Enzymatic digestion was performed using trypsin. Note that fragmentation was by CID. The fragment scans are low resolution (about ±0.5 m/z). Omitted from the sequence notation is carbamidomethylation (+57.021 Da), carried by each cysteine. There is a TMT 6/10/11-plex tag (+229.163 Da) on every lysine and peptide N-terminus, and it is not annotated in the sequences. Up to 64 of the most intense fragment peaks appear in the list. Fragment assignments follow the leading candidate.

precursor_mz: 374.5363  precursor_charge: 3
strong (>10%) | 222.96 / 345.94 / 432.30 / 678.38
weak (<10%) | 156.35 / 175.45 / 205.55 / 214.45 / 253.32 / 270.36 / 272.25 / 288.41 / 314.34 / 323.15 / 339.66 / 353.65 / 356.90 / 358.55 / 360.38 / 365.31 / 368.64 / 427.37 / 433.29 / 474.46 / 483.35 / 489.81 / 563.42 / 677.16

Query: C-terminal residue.
Arginine, i.e. R.

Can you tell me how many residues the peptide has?
Number of residues: 7.

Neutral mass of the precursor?
1120.587 Da, obtained as 3 × (m/z − 1.00728).

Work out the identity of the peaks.
m/z 175.45: y1
m/z 222.96: y3^2
m/z 345.94: y5^2
m/z 432.30: b2
m/z 678.38: b4
m/z 339.66: b4^2
m/z 474.46: b6^2
m/z 433.29: b2 isotope

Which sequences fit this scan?
SDMDLRR - 95%

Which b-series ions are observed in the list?
b2, b4 and b6.

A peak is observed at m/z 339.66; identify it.
m/z 339.66 corresponds to b4^2, i.e. the first 4 residues (SDMD), charge 2+.

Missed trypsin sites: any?
Missed sites: 1, after R6.